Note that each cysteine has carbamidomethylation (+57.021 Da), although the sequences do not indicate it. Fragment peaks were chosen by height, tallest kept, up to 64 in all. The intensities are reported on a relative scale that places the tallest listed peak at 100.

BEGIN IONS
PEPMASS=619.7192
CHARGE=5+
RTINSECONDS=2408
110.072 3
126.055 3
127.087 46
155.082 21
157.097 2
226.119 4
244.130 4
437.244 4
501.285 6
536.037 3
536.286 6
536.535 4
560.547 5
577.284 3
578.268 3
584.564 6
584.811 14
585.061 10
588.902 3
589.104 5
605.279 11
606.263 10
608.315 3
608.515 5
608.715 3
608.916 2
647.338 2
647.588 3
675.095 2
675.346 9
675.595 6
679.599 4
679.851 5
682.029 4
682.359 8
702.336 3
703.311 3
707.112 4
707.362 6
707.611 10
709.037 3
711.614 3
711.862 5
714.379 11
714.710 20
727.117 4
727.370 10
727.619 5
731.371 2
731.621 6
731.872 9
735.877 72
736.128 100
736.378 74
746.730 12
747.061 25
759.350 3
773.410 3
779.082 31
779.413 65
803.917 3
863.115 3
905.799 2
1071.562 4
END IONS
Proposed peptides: {"GPPQQGGHPPPPQGRPQ(deam)GPPQQGGHPRPPR": "35%", "GPPQQGGHPPPPQGRPQGPPQ(deam)QGGHPRPPR": "30%", "GPPQQGGHPPPPQGRPQGPPQQ(deam)GGHPRPPR": "20%"}
The peaks do not settle the modification site.
Precursor neutral mass: 3093.560 Da
Fragment ions under the best match: 437.244 y(8)(2+); 803.917 y(15)(2+); 536.286 y(15)(3+); 682.359 y(19)(3+); 1071.562 y(20)(2+); 714.710 y(20)(3+); 747.061 y(21)(3+); 779.413 y(22)(3+); 863.115 y(25)(3+); 905.799 y(26)(3+); 588.902 y(28)(5+); 608.315 y(29)(5+); 155.082 b(2); 759.350 b(8); 735.877 b(15)-H2O(2+); 127.087 a(2); 226.119 internal-PQ; 605.279 internal-PQQGGH; 110.072 immonium H; 589.104 y(28)(5+) iso1; 608.515 y(29)(5+) iso1; 608.715 y(29)(5+) iso2; 608.916 y(29)(5+) iso3; 736.378 b(15)-H2O(2+) iso1

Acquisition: Sample: Homo sapiens. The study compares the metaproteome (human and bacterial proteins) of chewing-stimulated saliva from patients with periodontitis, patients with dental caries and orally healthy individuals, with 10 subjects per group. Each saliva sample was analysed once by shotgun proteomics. Experimental condition: material: stimulated saliva; extract: LysC and trypsin digest; method: nano-LC C18 reversed phase, Q Exactive HF, top12 DDA HCD. Fragmentation by HCD.